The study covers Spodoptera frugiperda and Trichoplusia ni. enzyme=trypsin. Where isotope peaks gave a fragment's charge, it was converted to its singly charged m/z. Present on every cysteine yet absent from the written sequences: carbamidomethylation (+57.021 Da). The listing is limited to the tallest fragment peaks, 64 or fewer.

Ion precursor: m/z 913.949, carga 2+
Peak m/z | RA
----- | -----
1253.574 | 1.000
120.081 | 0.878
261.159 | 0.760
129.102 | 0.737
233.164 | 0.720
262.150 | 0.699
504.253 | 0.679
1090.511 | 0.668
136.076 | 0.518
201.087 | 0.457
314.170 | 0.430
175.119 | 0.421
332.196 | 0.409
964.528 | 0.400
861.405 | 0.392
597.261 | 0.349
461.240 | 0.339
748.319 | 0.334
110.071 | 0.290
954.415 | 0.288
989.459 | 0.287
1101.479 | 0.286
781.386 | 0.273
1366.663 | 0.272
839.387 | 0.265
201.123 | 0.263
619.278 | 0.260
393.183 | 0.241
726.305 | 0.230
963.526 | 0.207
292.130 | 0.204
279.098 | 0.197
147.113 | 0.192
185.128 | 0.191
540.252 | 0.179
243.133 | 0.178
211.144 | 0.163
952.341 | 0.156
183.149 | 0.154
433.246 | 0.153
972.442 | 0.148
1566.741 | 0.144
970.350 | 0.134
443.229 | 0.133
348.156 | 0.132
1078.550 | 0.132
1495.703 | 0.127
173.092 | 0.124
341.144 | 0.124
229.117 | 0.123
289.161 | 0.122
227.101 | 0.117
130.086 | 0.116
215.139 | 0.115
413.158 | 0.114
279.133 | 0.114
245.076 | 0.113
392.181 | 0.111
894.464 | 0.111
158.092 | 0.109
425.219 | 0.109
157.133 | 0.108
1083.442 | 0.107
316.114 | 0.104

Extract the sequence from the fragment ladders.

In neutral form, the 2+ precursor at m/z 913.949 has a mass of 1825.883 Da.

y ladder from the C-terminus, baseline water + proton = 19.018:
y1 175.119: +156.101 = R
y ion 289.161: +114.042 = perhaps N, or G + G
y ion 504.253: +215.092 = a gap consistent with N + T, or Q + S
y ion 619.278: +115.025 = D
y ion 748.319: +129.041 = E
y ion 861.405: +113.086 = L/I
y ion 989.459: +128.054 = Q
y ion 1090.511: +101.052 = T
y ion 1253.574: +163.063 = Y
y ion 1366.663: +113.089 = L/I
y ion 1495.703: +129.040 = E
y ion 1566.741: +71.038 = A
Difference between MH+ and the last y ion: 260.15 = a gap consistent with F + L/I

b ions: N-terminus first, starting mass one proton (1.007):
b2 261.159: +260.152 = a gap consistent with F + L/I
b3 332.196: +71.037 = A
b4 461.240: +129.044 = E

Together the steps give <260.152>AELYTQLED<215.092><114.042>R, with each open stretch written as its mass. L = Leu or Ile.

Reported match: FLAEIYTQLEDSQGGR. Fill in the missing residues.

- FL: calculated 260.152, observed 260.152
- SQ: calculated 215.091, observed 215.092
- GG: calculated 114.043, observed 114.042
Whole peptide: calculated 1825.885 Da, measured 1825.883.

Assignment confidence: secure, 99%
Assigned peaks: 120.081 (immonium F), 136.076 (immonium Y), 157.133 (internal-LA-CO), 158.092 (y1-NH3), 173.092 (internal-AE-CO), 175.119 (y1), 185.128 (internal-LA), 201.087 (internal-AE), 215.139 (internal-EI-CO), 233.164 (a2), 243.133 (internal-EI), 245.076 (internal-ED), 261.159 (b2), 289.161 (y3), 314.170 (internal-LAE), 332.196 (b3), 433.246 (a4), 443.229 (b4-H2O), 461.240 (b4), 504.253 (y5), 619.278 (y6), 748.319 (y7), 861.405 (y8), 972.442 (y9-NH3), 989.459 (y9), 1090.511 (y10), 1253.574 (y11), 1366.663 (y12), 1495.703 (y13), 1566.741 (y14)